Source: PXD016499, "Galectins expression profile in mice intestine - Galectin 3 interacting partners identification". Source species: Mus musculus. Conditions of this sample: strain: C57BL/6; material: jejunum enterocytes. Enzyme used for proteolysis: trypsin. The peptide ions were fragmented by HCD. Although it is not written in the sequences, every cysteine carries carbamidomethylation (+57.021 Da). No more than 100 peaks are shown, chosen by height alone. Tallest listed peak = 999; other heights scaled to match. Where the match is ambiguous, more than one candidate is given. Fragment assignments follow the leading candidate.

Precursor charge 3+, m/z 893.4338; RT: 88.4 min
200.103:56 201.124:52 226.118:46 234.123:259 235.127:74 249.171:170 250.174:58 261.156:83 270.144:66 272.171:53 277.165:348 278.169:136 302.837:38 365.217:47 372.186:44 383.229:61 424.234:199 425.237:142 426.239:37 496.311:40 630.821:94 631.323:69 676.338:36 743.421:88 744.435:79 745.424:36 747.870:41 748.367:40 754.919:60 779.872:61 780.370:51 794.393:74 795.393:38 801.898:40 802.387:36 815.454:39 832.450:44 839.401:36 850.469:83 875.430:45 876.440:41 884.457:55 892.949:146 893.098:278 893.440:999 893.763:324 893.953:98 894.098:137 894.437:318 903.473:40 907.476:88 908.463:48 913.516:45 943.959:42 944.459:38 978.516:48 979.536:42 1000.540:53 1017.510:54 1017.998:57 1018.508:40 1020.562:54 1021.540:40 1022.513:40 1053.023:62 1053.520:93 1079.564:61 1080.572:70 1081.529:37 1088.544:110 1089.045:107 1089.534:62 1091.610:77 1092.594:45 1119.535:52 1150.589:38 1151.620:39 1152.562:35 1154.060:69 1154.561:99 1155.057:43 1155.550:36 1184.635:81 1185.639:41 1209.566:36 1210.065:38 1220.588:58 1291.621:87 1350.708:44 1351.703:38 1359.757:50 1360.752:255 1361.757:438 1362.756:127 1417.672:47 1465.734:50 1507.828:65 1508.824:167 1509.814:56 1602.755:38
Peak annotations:
y2: 272.171
y6: 794.393
y7: 907.476
y8: 1020.562
y9: 1091.610
y11: 1350.708
y12: 1465.734
y13: 1602.755
y13²⁺: 801.898
y16²⁺: 943.959
y17²⁺: 1017.510
y18²⁺: 1053.023
y19²⁺: 1088.544
y20²⁺: 1154.060
b4: 372.186
y21-NH3²⁺: 1209.566
b3-H2O: 226.118
precursor³⁺: 893.440
y6 isotope: 795.393
y16²⁺ isotope: 944.459
y18²⁺ isotope: 1053.520
y19²⁺ isotope: 1089.045
y20²⁺ isotope: 1154.561
y20²⁺ 2nd isotope: 1155.057
y20²⁺ 3rd isotope: 1155.550
y21-NH3²⁺ isotope: 1210.065
y11 isotope: 1351.703
Proposed peptide: TAAQMAAFVGQHDCVAIINNFFPR, 99%
PTMs: only the fixed ones
Molecular formula: C119H180N34O33S2
Share of listed intensity explained: 28%
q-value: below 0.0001
Protein: Ankyrin repeat and MYND domain-containing protein 2 (Ankmy2, Q3TPE9)
Protein positions: 115-138
Order not shown by the fragments: T1-Q4, V9-Q11, C14-V15, N19-F22, P23-R24